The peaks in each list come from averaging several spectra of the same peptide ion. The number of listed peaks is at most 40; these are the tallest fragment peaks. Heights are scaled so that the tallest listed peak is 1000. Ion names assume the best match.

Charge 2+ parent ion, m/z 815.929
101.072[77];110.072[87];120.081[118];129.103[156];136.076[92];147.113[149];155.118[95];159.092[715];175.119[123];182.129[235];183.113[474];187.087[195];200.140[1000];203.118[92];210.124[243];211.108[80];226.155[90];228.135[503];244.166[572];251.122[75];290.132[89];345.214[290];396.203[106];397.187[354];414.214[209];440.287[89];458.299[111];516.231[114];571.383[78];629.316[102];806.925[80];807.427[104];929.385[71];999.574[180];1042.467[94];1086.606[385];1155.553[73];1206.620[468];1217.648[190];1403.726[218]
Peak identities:
* 101.072 = a(1)
* 129.103 = y(1)-H2O
* 147.113 = y(1)
* 159.092 = imm(W)
* 200.140 = a(2)
* 210.124 = b(2)-H2O
* 211.108 = b(2)-NH3
* 226.155 = y(2)-H2O
* 228.135 = b(2)
* 244.166 = y(2)
* 345.214 = y(3)
* 396.203 = b(3)-H2O
* 397.187 = b(3)-NH3
* 414.214 = b(3)
* 440.287 = y(4)-H2O
* 458.299 = y(4)
* 571.383 = y(5)
* 806.925 = prec-H2O++
* 807.427 = prec-H2O++ isotope
* 929.385 = b(8)-H2O
* 999.574 = y(9)
* 1042.467 = b(9)-H2O
* 1086.606 = y(10)
* 1155.553 = b(10)-H2O
* 1217.648 = y(11)
* 1403.726 = y(12)
Proposed peptide: QVWMSGEELILTPK - confident, 99%
PTMs: none | Explained intensity: 72% | Bond coverage: 9 of 13

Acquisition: The sample is from Escherichia coli. Ion dissociation was performed by HCD.